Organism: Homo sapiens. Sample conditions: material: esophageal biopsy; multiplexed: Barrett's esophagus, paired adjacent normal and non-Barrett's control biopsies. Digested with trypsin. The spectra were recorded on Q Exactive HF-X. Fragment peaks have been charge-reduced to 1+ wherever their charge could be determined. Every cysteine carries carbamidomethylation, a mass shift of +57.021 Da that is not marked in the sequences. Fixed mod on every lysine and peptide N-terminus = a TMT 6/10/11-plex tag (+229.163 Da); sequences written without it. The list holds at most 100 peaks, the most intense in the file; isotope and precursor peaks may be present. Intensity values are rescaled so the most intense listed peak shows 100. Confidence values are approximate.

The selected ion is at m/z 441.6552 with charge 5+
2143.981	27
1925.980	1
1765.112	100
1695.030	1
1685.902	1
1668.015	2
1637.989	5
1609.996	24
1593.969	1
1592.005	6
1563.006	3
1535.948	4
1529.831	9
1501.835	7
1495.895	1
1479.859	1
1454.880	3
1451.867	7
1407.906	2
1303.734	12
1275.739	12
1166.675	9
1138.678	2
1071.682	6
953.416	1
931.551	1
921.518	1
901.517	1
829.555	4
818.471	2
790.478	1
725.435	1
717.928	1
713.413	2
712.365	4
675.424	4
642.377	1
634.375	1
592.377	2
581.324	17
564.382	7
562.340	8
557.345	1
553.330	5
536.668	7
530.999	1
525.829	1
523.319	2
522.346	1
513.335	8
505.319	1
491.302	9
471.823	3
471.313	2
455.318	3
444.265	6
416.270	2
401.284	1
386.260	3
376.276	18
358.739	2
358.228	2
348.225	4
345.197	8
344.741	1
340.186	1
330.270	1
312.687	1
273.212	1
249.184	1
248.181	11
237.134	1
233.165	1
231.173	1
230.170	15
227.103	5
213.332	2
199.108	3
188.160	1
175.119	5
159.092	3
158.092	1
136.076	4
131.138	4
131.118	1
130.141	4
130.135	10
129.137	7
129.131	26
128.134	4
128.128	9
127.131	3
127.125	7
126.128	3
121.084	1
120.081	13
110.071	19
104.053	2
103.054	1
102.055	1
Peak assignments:
376.28,y1+
491.30,y2+
562.34,y3+
675.42,y4+
901.52,y6+
345.20,b1+
444.27,b2+
581.32,b3+
712.37,b4+
1166.68,b6+
1303.73,b7+
1529.83,b9+
921.52,y12-H2O++
416.27,a2+
553.33,a3+
1138.68,a6+
1275.74,a7+
1501.84,a9+
340.19,internal PEL
592.38,internal PKH
818.47,internal PKHPE
931.55,internal PKHPEL
102.06,imm. E
104.05,imm. M
110.07,imm. H
230.17,intact tag
126.13,reporter
127.13,reporter
127.13,reporter
128.13,reporter
128.13,reporter
129.13,reporter
129.14,reporter
130.14,reporter
130.14,reporter
131.14,reporter
231.17,intact tag M+1
Best hit: DVHMPKHPELADK
Posterior probability: 99%
Modified residues: only the fixed ones; Formula: C90[13C]12H165N22[15N]3O26S; Cleavages seen: 10 of 12